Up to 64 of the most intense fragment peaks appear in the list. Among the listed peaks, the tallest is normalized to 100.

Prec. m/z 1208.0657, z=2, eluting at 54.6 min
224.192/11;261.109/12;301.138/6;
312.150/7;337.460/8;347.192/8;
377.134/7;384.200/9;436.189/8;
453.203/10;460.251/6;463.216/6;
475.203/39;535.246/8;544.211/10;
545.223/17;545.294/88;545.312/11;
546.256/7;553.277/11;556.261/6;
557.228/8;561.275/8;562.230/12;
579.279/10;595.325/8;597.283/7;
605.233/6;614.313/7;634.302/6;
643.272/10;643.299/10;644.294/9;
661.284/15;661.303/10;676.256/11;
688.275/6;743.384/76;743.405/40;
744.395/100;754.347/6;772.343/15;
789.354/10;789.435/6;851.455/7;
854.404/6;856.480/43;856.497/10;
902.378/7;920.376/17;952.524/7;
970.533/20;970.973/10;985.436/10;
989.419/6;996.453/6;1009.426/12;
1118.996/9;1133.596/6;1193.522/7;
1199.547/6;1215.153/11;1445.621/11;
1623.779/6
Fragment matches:
ion	m/z
y5	545.294
y7	743.384
y8	856.480
b5	475.203
y9	970.533
b8-NH3	772.343
b6	562.230
b13	1445.621
b8	789.354
b7-H2O	643.299
b7	661.303
y17++	970.973
b6-H2O	544.211
y3	347.192
y9-H2O	952.524
b10-H2O	989.419
y10	1133.596
precursor-NH3++	1199.547
Interpretation: GSAC[Carbamidomethyl]VSVQM[Oxidation]AQFYNIPTPTEAK
Conf.: very likely, 90%
Elemental formula: C104H163N27O35S2
Precursor error: -3.2 ppm
Bonds covered: 10 of 21
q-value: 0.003
Measured neutral mass: 2414.117 Da

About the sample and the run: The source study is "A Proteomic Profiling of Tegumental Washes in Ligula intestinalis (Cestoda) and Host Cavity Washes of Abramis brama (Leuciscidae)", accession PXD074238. The sample: extract: PBS wash with protease inhibitors. Peptides were produced with trypsin as the protease. What were the spectra measured on? timsTOF Pro.